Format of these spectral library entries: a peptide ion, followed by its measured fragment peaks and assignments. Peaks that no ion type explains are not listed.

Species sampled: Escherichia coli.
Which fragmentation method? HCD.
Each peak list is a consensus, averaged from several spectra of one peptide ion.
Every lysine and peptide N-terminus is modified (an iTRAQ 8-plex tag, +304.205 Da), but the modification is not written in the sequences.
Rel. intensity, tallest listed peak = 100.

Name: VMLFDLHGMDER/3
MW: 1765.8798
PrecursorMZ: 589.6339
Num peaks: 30
102.056 4 immonium E
104.054 12 immonium M
110.072 100 immonium H
158.093 4 y1-NH3
175.120 27 y1
195.089 7 internal-HG
223.157 4 internal-LH-CO
251.152 8 internal-LH
263.104 4 internal-FD
287.135 4 y2-NH3
304.164 70 y2
305.211 12 tag ion
372.661 17 y6++
376.189 4 internal-LFD
376.286 5 a1
404.280 46 b1
441.158 9 internal-HGMD
507.327 4 a2
535.322 32 b2
550.233 3 y4
607.255 38 y5
620.412 3 a3
648.407 16 b3
744.315 17 y6
795.478 3 b4
857.398 7 y7
910.504 23 b5
972.427 6 y8
1023.589 4 b6
1119.496 4 y9
Probability: 0.99

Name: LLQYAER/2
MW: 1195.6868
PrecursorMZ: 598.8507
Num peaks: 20
101.072 21 immonium Q
102.056 9 immonium E
136.077 33 immonium Y
158.093 18 y1-NH3
175.120 100 y1
287.136 11 y2-NH3
304.164 5 y2
305.211 20 tag ion
358.174 9 y3-NH3
375.202 10 y3
390.301 10 a1
418.297 60 b1
521.238 8 y4-NH3
531.382 20 b2
538.265 16 y4
649.300 9 y5-NH3
659.441 25 b3
666.325 23 y5
779.410 54 y6
822.506 7 b4
Probability: 0.99

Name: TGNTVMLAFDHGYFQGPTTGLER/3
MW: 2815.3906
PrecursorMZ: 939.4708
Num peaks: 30
101.072 10 immonium Q
104.054 14 immonium M
110.073 100 immonium H
136.077 16 immonium Y
155.083 8 internal-GP
175.121 30 y1
195.090 11 internal-HG
253.095 7 internal-DH
305.212 17 tag ion
406.262 8 b1
474.272 7 y4
577.326 8 b3
678.372 14 b4
773.416 7 y7
774.896 10 b12++
775.402 10 b12++ iso1
777.444 22 b5
830.445 23 y8
908.485 24 b6
941.480 8 y9-NH3
958.509 12 y9
1021.573 13 b7
1092.610 11 b8
1093.598 7 b8 iso1
1105.575 19 y10
1268.637 12 y11
1269.641 14 y11 iso1
1325.663 27 y12
1354.715 15 b10
1462.730 11 y13
Probability: 0.99